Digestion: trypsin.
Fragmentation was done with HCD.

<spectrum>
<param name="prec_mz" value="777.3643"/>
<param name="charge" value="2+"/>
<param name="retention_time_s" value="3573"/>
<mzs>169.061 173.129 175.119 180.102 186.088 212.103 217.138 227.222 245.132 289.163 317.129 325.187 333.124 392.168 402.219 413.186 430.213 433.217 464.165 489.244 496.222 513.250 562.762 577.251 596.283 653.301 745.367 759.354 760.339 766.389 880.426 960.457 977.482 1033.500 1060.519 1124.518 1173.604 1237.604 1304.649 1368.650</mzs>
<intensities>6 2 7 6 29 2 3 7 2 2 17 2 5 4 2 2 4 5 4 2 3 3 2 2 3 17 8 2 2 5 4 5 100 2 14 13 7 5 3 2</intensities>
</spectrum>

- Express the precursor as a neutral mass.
  Evaluating 2 × (m/z − 1.00728) gives 1552.714 Da.

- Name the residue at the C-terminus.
  Arginine (R).

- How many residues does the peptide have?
  A total of 14 residues.

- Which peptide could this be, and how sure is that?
  GQMLM(ox)PNIGYGSNR - confident

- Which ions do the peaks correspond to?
  977.482,y9
186.088,b2
317.129,b3
653.301,y6
1060.519,y10-CH4SO
1124.518,y10
745.367,parent-CH4SO++
1173.604,y11-CH4SO
175.119,y1
169.061,b2-NH3
960.457,y9-NH3
1237.604,y11
433.217,y4
766.389,y7
430.213,b4
392.168,MLM(ox) internal
880.426,y8
513.250,b5-CH4SO
217.138,ML-CO internal
596.283,y5
1304.649,y12-CH4SO
325.187,PNI internal
245.132,ML internal
577.251,b5
212.103,PN internal
402.219,a4
1368.650,y12
562.762,y10++
489.244,y9++
289.163,y2
413.186,b4-NH3

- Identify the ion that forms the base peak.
  Peak at m/z 977.482, assigned y9: the last 9 residues (PNIGYGSNR), charge 1+.

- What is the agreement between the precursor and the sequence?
  Since the calculated m/z is 777.3636, the error works out to +0.9 ppm.

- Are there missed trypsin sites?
  It has none.

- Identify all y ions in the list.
  y1, y2, y4, y5, y6, y7, y8, y9, y10, y11 and y12.